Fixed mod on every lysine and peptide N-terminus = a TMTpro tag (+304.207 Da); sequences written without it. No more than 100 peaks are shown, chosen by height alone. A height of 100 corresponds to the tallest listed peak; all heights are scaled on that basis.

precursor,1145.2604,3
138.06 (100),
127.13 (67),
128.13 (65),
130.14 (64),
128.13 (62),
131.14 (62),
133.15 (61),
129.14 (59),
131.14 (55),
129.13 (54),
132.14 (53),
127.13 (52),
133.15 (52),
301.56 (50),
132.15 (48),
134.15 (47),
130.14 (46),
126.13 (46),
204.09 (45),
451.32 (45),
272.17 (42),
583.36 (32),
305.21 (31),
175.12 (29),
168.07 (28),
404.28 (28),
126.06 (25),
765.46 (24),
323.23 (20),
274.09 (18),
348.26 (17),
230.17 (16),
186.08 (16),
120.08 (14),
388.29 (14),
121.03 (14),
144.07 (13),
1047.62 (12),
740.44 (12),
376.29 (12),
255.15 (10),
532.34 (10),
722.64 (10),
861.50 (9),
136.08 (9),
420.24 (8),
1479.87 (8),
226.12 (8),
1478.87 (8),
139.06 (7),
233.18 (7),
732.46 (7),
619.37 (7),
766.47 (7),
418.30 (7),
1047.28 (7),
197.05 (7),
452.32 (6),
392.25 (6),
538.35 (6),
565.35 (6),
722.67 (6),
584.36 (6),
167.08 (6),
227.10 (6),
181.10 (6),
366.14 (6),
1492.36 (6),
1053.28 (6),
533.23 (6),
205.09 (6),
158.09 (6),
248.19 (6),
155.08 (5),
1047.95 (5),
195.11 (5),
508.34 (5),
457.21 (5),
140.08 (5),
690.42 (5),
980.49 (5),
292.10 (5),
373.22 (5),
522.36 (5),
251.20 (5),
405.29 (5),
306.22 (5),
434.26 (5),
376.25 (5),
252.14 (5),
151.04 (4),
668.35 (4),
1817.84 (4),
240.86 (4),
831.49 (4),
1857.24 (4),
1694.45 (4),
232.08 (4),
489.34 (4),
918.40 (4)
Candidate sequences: {"VQSLEGEKLS(+79.97)PKS(+79.97)DIS(+79.97)PLTPR": 0.90}
Modified residues: phosphorylation on S10, phosphorylation on S13 and phosphorylation on S16 | Mass error: +1.9 ppm | Bonds covered: 10 of 20 | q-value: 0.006 | Protein match: Microtubule-associated protein 1B (Map1b, P14873) | Position in protein: 1766-1786 | Protein's organism: Mus musculus | Neutral mass: 3432.759 Da
Ion assignments: 127.13 -> reporter ion | 128.13 -> reporter ion | 130.14 -> reporter ion | 128.13 -> reporter ion | 131.14 -> reporter ion | 133.15 -> reporter ion | 129.14 -> reporter ion | 131.14 -> reporter ion | 129.13 -> reporter ion | 132.14 -> reporter ion | 127.13 -> reporter ion | 133.15 -> reporter ion | 132.15 -> reporter ion | 134.15 -> reporter ion | 130.14 -> reporter ion | 126.13 -> reporter ion | 272.17 -> y2 | 583.36 -> y5 | 305.21 -> tag ion | 175.12 -> y1 | 404.28 -> b1 | 765.46 -> y7-H3PO4 | 740.44 -> b8++ | 376.29 -> a1 | 255.15 -> y2-NH3 | 532.34 -> b2 | 861.50 -> b5 | 1479.87 -> b8 | 732.46 -> b4 | 619.37 -> b3 | 766.47 -> y7-H3PO4 iso1 | 565.35 -> y5-H2O | 584.36 -> y5 iso1 | 158.09 -> y1-NH3 | 373.22 -> y3 | 405.29 -> b1 iso1 | 306.22 -> tag ion iso1 | 831.49 -> b10-H3PO4++

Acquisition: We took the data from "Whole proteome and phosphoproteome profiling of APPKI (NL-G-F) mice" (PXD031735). The sample derives from Mus musculus. Brain proteome and phosphoproteome of APP knock-in (NL-G-F) mice were profiled with TMT labelling and compared with wild type controls to understand molecular changes in amyloid pathology. Recorded for this sample: material: brain. Proteins were subjected to digestion with trypsin. Measured on Q Exactive HF (HCD).